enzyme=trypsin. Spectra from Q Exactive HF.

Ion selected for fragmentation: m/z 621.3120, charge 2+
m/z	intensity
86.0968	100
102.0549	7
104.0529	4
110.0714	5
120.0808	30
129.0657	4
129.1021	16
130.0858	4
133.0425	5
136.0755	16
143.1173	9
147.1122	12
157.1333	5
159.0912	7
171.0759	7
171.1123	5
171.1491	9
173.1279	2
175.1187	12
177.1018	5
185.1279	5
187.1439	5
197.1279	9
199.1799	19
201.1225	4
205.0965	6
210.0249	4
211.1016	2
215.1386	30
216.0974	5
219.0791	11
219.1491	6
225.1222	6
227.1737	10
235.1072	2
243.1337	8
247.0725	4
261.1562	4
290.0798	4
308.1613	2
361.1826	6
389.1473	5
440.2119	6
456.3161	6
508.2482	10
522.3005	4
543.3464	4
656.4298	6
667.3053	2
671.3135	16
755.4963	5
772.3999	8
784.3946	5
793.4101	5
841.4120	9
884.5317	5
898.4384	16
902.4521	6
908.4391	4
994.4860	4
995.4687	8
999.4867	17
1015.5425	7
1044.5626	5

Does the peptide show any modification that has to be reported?
No reportable modification.

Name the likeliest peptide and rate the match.
ELTGGLYFGER [high]

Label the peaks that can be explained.
L/I immonium 86.0968
a1 102.0549
F immonium 120.0808
Y immonium 136.0755
internal GL-CO 143.1173
internal GL 171.1123
y1 175.1187
internal FG-CO 177.1018
internal FG 205.0965
a2 215.1386
internal TGG 216.0974
b2-H2O 225.1222
b2 243.1337
y3 361.1826
b5-H2O 440.2119
y4 508.2482
y5 671.3135
y6 784.3946
y7 841.4120
y8 898.4384
y9 999.4867

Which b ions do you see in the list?
b2.

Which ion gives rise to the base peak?
The ion L/I immonium accounts for m/z 86.0968: the immonium ion of leucine or isoleucine.

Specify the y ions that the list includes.
y1, y3, y4, y5, y6, y7, y8 and y9.

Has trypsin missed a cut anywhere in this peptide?
There are none.